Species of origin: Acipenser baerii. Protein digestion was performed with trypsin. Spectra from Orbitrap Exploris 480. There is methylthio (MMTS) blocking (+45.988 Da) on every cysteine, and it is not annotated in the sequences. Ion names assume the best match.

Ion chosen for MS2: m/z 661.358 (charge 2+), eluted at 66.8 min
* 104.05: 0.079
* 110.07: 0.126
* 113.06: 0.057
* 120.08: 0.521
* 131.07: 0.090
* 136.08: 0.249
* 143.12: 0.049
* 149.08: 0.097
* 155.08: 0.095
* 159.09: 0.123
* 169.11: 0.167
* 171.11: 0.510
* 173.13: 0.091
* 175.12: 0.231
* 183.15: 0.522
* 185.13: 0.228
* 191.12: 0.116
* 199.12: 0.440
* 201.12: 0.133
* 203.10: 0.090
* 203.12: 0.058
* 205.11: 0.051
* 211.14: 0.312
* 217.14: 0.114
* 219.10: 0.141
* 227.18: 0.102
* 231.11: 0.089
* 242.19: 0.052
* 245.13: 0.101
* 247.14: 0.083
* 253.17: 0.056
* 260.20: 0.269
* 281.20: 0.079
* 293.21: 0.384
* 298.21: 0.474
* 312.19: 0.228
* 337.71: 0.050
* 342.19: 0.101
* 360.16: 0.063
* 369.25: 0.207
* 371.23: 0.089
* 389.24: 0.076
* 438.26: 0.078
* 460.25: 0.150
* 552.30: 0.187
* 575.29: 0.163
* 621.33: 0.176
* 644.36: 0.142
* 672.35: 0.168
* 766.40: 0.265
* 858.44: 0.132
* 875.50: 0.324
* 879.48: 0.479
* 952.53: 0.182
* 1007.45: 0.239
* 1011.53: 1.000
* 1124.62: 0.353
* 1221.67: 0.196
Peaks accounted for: 260.20 [y2]; 389.24 [y3]; 552.30 [y4]; 766.40 [y6]; 879.48 [y7]; 312.19 [b3]; 242.19 [y2-H2O]; 371.23 [y3-H2O]; 171.11 [a2]; 342.19 [int PIM]; 104.05 [immonium M]; 136.08 [immonium Y]
Call: TPIMLDVYELK
Estimated confidence: 99%
PTMs: none | Elemental formula: C61H100N12O18S | Theoretical neutral mass: 1320.6999 Da | Bonds covered: 6 of 10 | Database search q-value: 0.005 | Protein match: Annexin (EOD39_0684, A0A444UNV2) | Protein positions: 316-326 | Order taken from the database: T1-I3, D6-V7, L10-K11